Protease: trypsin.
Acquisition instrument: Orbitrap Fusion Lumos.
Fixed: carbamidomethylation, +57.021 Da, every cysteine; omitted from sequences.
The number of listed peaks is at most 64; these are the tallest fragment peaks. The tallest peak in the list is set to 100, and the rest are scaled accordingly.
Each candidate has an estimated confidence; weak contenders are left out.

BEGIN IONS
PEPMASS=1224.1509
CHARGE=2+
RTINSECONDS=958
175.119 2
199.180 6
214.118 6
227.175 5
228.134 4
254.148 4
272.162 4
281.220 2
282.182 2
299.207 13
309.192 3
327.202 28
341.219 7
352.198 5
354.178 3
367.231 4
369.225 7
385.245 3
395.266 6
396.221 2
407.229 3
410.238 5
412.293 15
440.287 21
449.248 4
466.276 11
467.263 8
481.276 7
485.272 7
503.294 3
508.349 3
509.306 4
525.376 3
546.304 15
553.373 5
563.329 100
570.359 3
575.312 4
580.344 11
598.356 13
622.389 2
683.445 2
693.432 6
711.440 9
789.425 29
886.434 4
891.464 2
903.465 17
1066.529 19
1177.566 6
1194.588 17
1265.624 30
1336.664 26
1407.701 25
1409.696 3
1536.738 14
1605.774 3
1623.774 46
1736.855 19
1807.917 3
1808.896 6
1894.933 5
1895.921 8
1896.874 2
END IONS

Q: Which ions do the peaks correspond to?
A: y1 +R at 175.12; y3 +PP at 369.23; y4 +P at 466.28; y5 +P at 563.33; y7 +PE at 789.43; y8 +N at 903.47; y9 +Y at 1066.53; y10 +Q at 1194.59; y11 +A at 1265.62; y12 +A at 1336.66; y13 +A at 1407.70; y14 +E at 1536.74; y15 +S at 1623.77; y16 +I at 1736.86; y18 +SA at 1894.93; b2 +IL at 227.18; b4 +GG at 341.22; b5 +V at 440.29; b6 +I at 553.37; b8 +SA at 711.44; y3-NH3 at 352.20; y4-NH3 at 449.25; y5-NH3 at 546.30; y8-NH3 at 886.43; y10-NH3 at 1177.57; y15-H2O at 1605.77; b7-H2O at 622.39; b8-H2O at 693.43; a2 at 199.18; a5 at 412.29; a6 at 525.38; a8 at 683.45; int(GGV) at 214.12; int(LGG) at 228.13; int(ISA-H2O) at 254.15; int(ISA) at 272.16; int(LGGV) at 327.20; int(ISAI) at 385.25; y18 M+1 at 1895.92

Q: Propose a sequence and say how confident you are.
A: ILGGVISAISEAAAQYNPEPPPPR
Confidence: almost certain, 99%
Other candidates: none close